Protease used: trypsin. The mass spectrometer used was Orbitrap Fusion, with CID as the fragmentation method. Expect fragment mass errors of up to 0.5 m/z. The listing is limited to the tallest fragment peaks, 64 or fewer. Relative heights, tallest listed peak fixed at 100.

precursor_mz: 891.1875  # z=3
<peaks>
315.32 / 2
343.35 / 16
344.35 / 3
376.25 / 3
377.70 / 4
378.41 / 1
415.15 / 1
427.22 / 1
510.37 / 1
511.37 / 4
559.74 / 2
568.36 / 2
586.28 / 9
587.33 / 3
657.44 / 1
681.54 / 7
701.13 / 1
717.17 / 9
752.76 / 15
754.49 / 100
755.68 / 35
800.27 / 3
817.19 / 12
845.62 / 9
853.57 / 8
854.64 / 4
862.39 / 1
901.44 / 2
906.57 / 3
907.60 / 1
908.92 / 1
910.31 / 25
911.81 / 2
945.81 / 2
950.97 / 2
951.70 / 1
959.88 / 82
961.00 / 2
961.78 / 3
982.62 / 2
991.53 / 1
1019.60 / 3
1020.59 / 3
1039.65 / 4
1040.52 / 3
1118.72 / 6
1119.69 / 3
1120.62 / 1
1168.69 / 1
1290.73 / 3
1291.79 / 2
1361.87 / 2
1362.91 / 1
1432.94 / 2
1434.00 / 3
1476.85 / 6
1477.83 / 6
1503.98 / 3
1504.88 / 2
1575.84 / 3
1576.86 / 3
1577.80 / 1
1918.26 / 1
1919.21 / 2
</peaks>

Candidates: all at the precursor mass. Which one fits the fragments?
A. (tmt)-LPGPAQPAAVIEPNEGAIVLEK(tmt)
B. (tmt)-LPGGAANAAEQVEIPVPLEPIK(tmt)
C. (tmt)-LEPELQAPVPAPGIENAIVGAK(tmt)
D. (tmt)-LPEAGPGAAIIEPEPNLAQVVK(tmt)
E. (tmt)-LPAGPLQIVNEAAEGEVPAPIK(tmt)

Select E ((tmt)-LPAGPLQIVNEAAEGEVPAPIK(tmt)).

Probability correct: 99%
Interpreted peaks: 343.35 is b(1), 376.25 is y(1), 377.70 is y(5)²⁺, 511.37 is b(3), 586.28 is y(3), 587.33 is y(3) iso1, 657.44 is y(4), 681.54 is b(11)²⁺, 717.17 is b(12)²⁺, 752.76 is b(13)²⁺, 754.49 is y(5), 755.68 is y(5) iso1, 817.19 is b(14)²⁺, 845.62 is b(15)²⁺, 853.57 is y(6), 854.64 is y(6) iso1, 906.57 is b(7), 907.60 is b(7) iso1, 910.31 is b(16)²⁺, 959.88 is b(17)²⁺, 982.62 is y(7), 1019.60 is b(8), 1039.65 is y(8), 1040.52 is y(8) iso1, 1118.72 is b(9), 1119.69 is b(9) iso1, 1168.69 is y(9), 1361.87 is b(11), 1362.91 is b(11) iso1, 1432.94 is b(12), 1503.98 is b(13), 1504.88 is b(13) iso1